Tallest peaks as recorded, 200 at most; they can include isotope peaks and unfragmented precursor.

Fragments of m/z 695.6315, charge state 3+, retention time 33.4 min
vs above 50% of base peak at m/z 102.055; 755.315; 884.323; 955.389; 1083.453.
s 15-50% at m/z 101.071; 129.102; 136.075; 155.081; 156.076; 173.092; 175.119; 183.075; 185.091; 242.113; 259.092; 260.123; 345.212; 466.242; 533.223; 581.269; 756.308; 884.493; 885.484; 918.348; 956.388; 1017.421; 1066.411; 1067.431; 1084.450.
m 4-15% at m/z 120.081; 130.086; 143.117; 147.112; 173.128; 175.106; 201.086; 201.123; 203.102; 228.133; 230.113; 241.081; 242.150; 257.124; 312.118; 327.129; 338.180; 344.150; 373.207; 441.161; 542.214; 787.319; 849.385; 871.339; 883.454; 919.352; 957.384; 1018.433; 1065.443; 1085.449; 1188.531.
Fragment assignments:
175.119,y1 +R
338.180,y2 +Y
466.242,y3 +Q
581.269,y4 +D
755.315,y5 +C(+71.04)
955.389,y7 +AE
1083.453,y8 +Q
201.086,b2 +EA
1065.443,y8-H2O
1066.411,y8-NH3
533.223,y8-H2O^2
183.075,b2-H2O
312.118,b3-H2O
441.161,b4-H2O
542.214,b5-H2O
871.339,b8-H2O
102.055,a1
173.092,a2
173.128,int SL-CO
201.123,int SL
230.113,int TQ
241.081,int EE-H2O
242.150,int LQ
259.092,int EE
101.071,Q immonium
136.075,Y immonium
956.388,y7 13C
957.384,y7 13C2
1084.450,y8 13C
1085.449,y8 13C2
Call: EAEETQNSLQAEC(+71.04)DQYR
Reliability: 0.90
Other possibilities: none close
Chemical formula: C83H129N25O36S
Monoisotopic mass: 2083.8753 Da
Precursor mass error: -1.2 ppm
Share of listed intensity explained: 57%
Backbone bonds with an ion: 8 of 16
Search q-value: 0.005

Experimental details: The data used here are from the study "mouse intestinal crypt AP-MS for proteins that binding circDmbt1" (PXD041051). The analysed material came from Mus musculus. Sample conditions: material: intestinal crypt protein extract; treatment: control RNA probe pull-down; extract: biotin RNA probe pull-down eluate. Digestion was done with trypsin. MS2 spectra: HCD, acquired on Q Exactive.